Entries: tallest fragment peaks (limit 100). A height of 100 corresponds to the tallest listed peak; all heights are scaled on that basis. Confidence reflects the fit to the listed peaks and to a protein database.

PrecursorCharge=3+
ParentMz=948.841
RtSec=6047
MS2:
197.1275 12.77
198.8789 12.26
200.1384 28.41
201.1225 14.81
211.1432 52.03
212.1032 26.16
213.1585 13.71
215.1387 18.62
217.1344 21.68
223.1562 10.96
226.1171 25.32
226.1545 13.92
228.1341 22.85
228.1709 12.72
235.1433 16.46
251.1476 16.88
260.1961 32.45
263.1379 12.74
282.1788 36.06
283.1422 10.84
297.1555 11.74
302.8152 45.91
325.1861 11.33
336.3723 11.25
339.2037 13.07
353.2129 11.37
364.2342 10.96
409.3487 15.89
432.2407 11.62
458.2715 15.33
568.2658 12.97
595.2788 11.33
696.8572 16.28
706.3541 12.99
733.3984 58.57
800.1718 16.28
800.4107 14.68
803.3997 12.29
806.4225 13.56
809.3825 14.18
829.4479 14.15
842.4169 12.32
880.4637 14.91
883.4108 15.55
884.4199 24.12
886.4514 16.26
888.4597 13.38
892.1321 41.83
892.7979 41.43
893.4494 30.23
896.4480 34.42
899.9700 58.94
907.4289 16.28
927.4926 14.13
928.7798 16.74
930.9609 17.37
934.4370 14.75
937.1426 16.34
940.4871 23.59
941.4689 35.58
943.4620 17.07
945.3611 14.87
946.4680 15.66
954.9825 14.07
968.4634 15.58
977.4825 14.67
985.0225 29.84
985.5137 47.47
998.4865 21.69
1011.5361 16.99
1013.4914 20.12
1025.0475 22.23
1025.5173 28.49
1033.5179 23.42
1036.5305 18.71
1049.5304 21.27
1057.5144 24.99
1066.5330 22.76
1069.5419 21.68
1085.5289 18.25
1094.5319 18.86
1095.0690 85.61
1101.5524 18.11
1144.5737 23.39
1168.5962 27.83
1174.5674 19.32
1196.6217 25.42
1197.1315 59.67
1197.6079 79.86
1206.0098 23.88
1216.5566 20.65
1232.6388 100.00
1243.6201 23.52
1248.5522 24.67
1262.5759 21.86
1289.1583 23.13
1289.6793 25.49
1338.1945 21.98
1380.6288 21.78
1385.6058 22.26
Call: AVPLAGFGYGLPISRLYAQYFQGDLK
Match confidence: 90%
Formula: C136H202N32O35 | Calculated mass: 2843.5010 Da | Matched intensity: 24% | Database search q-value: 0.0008 | Protein: [Pyruvate dehydrogenase (acetyl-transferring)] kinase isozyme 1, mitochondrial (Pdk1, Q8BFP9) | Organism: Mus musculus | Neutral mass: 2843.501 Da | Order not fixed by the main ion series: A1-V2, G10-L11, P12-Y17, Q19-Q22, G23-D24, L25-K26
Annotation:
260.1961,y2
282.1788,internal PLA
432.2407,y4
892.1321,y24+++
899.9700,y15++
985.0225,y17++
998.4865,y8
1066.5330,y18++
1069.5419,y9
1095.0690,y19++
1168.5962,y20++
1197.1315,y21++
1232.6388,y22++
1289.1583,y23++

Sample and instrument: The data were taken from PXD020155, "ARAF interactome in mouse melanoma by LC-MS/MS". Material from Mus musculus was analysed. Conditions of this sample: strain: NRAS-mutated mouse melanoma cells; material: cultured melanoma cells; medium: HAM F-12 with 10% fetal bovine serum; extract: anti-ARAF immunoprecipitation, on-bead tryptic digest. The digest was prepared with trypsin. The instrument in this experiment was Q Exactive HF-X; ions were fragmented by HCD.